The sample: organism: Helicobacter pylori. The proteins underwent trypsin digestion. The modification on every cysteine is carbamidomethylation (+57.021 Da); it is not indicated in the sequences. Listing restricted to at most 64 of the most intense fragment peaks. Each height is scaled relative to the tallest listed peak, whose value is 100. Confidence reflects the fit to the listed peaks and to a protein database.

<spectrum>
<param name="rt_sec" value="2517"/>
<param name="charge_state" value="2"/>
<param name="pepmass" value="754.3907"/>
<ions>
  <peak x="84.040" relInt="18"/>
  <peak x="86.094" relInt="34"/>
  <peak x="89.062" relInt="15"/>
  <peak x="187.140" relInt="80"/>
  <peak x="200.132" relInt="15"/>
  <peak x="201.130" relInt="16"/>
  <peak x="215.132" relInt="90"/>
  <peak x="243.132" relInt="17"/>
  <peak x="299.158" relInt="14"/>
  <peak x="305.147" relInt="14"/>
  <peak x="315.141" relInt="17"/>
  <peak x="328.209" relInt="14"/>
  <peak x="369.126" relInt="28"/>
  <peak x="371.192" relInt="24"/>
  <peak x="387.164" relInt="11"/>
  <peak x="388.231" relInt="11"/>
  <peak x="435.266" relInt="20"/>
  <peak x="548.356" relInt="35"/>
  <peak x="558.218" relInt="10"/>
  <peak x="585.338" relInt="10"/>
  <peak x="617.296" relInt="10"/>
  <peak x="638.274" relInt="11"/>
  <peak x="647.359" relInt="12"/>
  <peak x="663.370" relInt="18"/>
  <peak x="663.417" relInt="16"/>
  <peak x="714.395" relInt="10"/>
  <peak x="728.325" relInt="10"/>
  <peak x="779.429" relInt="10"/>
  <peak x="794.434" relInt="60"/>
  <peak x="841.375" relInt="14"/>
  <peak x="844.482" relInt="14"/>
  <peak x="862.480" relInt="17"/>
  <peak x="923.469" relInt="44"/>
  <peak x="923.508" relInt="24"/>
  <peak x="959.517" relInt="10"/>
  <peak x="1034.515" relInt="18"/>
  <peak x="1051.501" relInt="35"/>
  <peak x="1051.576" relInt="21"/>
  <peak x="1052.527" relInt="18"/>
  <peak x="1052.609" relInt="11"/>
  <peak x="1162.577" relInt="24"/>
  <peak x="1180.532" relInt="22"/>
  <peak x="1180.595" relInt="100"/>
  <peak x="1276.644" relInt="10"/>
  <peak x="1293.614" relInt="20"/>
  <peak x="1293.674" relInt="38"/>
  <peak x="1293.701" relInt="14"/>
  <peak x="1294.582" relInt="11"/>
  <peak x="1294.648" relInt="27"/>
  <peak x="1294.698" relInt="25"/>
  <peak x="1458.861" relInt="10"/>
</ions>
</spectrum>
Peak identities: immonium L/I = 86.094, a2 = 187.140, int(IEQ) = 371.192, y3 = 435.266, y4 = 548.356, y5 = 663.370, y6 = 794.434, y7 = 923.469, y8-NH3 = 1034.515, y9-H2O = 1162.577, y10-NH3 = 1276.644, y10 = 1293.674
Proposed peptide: TIIEQEMDLLFR
ID confidence: 99%
Other possibilities: none
PTMs: none | Chemical formula: C67H110N16O21S | Share of listed intensity explained: 34% | Bonds covered: 6 of 11 | Protein: Trigger factor (tig, P56420) | Location: 312-323 | Precursor neutral mass: 1506.767 Da | Order not shown by the fragments: T1-I2, I3-Q5, L10-R12